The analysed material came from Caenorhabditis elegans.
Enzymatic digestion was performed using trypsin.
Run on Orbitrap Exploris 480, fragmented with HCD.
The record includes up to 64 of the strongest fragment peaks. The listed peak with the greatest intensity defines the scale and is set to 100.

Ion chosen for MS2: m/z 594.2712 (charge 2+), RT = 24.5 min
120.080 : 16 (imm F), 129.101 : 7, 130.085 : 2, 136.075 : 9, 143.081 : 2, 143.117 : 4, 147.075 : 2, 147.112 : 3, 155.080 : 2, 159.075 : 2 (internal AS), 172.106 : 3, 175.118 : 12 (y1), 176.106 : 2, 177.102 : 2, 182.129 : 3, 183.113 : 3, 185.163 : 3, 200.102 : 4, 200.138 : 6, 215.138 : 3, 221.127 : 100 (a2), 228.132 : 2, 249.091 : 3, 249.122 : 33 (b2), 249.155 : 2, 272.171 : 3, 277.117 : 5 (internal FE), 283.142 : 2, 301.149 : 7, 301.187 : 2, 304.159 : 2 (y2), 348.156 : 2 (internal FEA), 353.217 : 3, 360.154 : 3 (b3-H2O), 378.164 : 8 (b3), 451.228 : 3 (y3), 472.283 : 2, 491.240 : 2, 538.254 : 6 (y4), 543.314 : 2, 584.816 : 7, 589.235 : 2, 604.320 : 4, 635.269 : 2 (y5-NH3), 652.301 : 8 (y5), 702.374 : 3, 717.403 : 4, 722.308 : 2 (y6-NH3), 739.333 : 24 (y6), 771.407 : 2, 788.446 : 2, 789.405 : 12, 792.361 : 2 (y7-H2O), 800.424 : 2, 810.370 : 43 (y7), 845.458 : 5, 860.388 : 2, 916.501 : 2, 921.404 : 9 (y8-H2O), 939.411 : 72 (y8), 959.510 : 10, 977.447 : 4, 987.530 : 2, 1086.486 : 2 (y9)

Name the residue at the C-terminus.
Arginine, symbol R.

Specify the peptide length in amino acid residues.
10 residues.

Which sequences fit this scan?
TFEASNSFER
Estimated probability: 99%
Not ruled out: none

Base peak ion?
The signal at m/z 221.127 is annotated a2: the first 2 residues (TF), charge 1+, minus CO.

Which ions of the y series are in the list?
y1, y2, y3, y4, y5, y6, y7, y8 and y9.

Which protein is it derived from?
Enhanced Nuclear RnaI (RNAi), T. Duchaine (enri-1, Q9U5C0), residues 41 to 50.